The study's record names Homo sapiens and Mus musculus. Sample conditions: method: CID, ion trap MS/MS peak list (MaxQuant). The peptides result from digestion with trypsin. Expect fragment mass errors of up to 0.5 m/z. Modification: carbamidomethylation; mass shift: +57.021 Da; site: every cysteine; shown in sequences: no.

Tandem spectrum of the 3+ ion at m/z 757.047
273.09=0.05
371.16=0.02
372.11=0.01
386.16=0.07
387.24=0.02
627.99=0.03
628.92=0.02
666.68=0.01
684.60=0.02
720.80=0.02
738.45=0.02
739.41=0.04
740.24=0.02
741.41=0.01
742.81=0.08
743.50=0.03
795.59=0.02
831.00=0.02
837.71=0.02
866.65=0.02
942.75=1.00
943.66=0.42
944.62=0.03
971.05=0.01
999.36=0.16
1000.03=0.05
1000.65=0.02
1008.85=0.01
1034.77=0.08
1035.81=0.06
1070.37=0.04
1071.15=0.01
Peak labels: y16²⁺ 942.75 | y17²⁺ +L 999.36 | y18²⁺ +A 1034.77 | y19²⁺ +A 1070.37 | b3 +(+43.01)-SAA 273.09 | b4 +L 386.16 | b7 +PIF 743.50 | b4 13C 387.24
Candidates, best first:
* (+43.01)-SAALPIFSSFVSNWDEATKR | 0.35
Neutral mass: 2268.119 Da